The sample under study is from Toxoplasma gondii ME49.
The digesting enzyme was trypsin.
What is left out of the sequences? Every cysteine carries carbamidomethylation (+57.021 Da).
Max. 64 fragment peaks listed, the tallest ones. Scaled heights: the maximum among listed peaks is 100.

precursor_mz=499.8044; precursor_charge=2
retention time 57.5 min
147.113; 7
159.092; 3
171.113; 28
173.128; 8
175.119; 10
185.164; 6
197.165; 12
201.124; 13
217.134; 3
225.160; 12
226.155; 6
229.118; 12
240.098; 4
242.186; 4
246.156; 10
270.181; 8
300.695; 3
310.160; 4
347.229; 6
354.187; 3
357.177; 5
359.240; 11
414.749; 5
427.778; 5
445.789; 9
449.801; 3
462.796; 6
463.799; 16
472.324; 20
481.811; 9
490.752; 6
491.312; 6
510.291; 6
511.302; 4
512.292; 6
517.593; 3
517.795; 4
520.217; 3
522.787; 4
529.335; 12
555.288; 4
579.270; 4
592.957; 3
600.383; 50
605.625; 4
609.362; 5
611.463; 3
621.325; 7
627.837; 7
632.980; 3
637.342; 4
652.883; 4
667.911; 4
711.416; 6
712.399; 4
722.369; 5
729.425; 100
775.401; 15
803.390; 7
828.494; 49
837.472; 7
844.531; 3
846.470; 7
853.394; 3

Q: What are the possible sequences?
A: GLVEQLLAR
Confidence in the match: 99%

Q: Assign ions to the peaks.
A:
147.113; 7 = n/a
159.092; 3 = n/a
171.113; 28 = b(2)
173.128; 8 = n/a
175.119; 10 = y(1)
185.164; 6 = n/a
197.165; 12 = n/a
201.124; 13 = internal VE-CO
217.134; 3 = n/a
225.160; 12 = n/a
226.155; 6 = n/a
229.118; 12 = internal VE
240.098; 4 = n/a
242.186; 4 = a(3)
246.156; 10 = y(2)
270.181; 8 = b(3)
300.695; 3 = y(5)++
310.160; 4 = n/a
347.229; 6 = n/a
354.187; 3 = n/a
357.177; 5 = internal VEQ
359.240; 11 = y(3)
414.749; 5 = y(7)++
427.778; 5 = n/a
445.789; 9 = n/a
449.801; 3 = n/a
462.796; 6 = n/a
463.799; 16 = n/a
472.324; 20 = y(4)
481.811; 9 = n/a
490.752; 6 = n/a
491.312; 6 = n/a
510.291; 6 = n/a
511.302; 4 = n/a
512.292; 6 = n/a
517.593; 3 = n/a
517.795; 4 = n/a
520.217; 3 = n/a
522.787; 4 = n/a
529.335; 12 = n/a
555.288; 4 = n/a
579.270; 4 = n/a
592.957; 3 = n/a
600.383; 50 = y(5)
605.625; 4 = n/a
609.362; 5 = n/a
611.463; 3 = n/a
621.325; 7 = n/a
627.837; 7 = n/a
632.980; 3 = n/a
637.342; 4 = n/a
652.883; 4 = n/a
667.911; 4 = n/a
711.416; 6 = y(6)-H2O
712.399; 4 = y(6)-NH3
722.369; 5 = n/a
729.425; 100 = y(6)
775.401; 15 = n/a
803.390; 7 = n/a
828.494; 49 = y(7)
837.472; 7 = n/a
844.531; 3 = n/a
846.470; 7 = n/a
853.394; 3 = n/a

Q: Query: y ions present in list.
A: y1, y2, y3, y4, y5, y6 and y7.

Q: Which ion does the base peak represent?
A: The peak at m/z 729.425 is y(6): the last 6 residues (EQLLAR), charge 1+.

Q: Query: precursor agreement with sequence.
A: Taking 499.8033 as the calculated m/z, the error equals +2.2 ppm.